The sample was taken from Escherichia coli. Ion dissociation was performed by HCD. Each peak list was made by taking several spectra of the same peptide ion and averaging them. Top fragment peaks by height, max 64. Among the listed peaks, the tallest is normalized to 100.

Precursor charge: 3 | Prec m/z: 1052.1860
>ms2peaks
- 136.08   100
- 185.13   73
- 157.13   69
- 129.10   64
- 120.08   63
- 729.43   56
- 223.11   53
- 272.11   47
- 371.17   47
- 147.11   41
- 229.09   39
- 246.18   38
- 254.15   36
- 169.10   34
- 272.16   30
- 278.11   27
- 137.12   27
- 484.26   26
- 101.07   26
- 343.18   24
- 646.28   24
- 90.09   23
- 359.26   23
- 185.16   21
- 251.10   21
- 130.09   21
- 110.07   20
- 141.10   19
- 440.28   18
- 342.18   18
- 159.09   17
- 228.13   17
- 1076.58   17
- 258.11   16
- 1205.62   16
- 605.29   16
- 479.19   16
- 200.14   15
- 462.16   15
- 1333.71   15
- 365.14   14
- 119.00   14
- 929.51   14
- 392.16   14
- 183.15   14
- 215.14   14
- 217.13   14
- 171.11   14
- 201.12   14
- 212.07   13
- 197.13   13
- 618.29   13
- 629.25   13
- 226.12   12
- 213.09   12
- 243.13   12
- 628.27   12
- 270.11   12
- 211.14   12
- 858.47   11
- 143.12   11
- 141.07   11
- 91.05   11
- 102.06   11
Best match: ALSYNNIADTDAALEC[+57.0215]VKEFAEPACVIVK
Probability correct: 0.90
Molecular formula: C138H220N34O46S2 | Matched intensity: 74% | Backbone bonds with an ion: 11 of 28 | From protein: Bifunctional purine biosynthesis protein PurH (purH, P15639) | Protein's organism: Escherichia coli
Annotated peaks: 102.06: immonium E; 120.08: immonium F; 129.10: y1-18; 130.09: y1-17; 136.08: immonium Y; 141.10: PA-28 internal; 147.11: y1; 157.13: a2; 169.10: PA internal; 185.13: b2; 200.14: NI-28 internal; 201.12: LS internal; 215.14: LE-28 internal; 223.11: SY-28 internal; 228.13: NI internal; 229.09: NN internal; 243.13: LE internal; 246.18: y2; 251.10: SY internal; 254.15: b3-18; 258.11: DAA internal; 272.11: PAC internal; 272.16: b3; 278.11: YN internal; 342.18: NNI internal; 359.26: y3; 365.14: SYN internal; 371.17: PACV internal; 392.16: YNN internal; 479.19: SYNN internal; 484.26: PACVI internal; 646.28: b6-17; 729.43: y7; 858.47: y8; 929.51: y9; 1076.58: y10; 1205.62: y11; 1333.71: y12